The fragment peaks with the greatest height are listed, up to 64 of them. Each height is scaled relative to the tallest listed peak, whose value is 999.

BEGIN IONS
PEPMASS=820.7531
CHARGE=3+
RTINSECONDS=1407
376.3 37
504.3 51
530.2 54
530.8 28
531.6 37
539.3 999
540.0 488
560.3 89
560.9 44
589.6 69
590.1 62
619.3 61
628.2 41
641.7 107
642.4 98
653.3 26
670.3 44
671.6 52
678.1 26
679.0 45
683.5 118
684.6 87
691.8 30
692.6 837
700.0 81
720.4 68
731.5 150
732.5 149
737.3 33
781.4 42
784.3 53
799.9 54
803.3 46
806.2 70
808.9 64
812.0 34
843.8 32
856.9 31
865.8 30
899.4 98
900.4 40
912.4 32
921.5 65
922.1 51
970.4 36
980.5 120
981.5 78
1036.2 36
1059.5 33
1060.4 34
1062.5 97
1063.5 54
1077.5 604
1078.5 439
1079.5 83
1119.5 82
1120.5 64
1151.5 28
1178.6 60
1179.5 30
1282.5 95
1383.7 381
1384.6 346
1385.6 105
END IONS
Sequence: (+229.16)-AQGNMPAYGYTPPYTDGAK(+229.16)
Estimated confidence: 0.99
PTMs: a TMT 6/10/11-plex tag on the N-terminus and a TMT 6/10/11-plex tag on K19
Theoretical neutral mass: 2459.2197 Da
Matched intensity: 71%
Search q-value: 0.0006
Organism: Escherichia coli
Observed mass: 2459.237 Da
Order taken from the database: A1-A7, P13-Y14, G17-A18
Ion assignments: 376.3: y1+, 504.3: y3+, 539.3: y8++, 560.3: b9++, 619.3: y4+, 641.7: b10++, 683.5: b11-H2O++, 692.6: b11++, 700.0: y11++, 720.4: y5+, 731.5: b5+ or b12-H2O++, 781.4: y12++, 899.4: b7+, 900.4: b7+ M+1, 912.4: b15-H2O++, 921.5: b15++, 980.5: y7+, 981.5: y7+ M+1, 1059.5: y8-H2O+, 1062.5: b8+, 1063.5: b8+ M+1, 1077.5: y8+, 1078.5: y8+ M+1, 1119.5: b9+, 1120.5: b9+ M+1, 1178.6: y9+, 1179.5: y9+ M+1, 1282.5: b10+, 1383.7: b11+, 1384.6: b11+ M+1

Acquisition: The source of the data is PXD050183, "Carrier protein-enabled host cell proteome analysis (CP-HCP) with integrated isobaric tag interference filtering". Species of origin: Escherichia coli. The sample: strain: DH5-alpha; material: cell lysate digest; medium: LB broth. Digested with trypsin. Instrument: Orbitrap Fusion, CID. The fragment scans are low resolution (about ±0.5 m/z).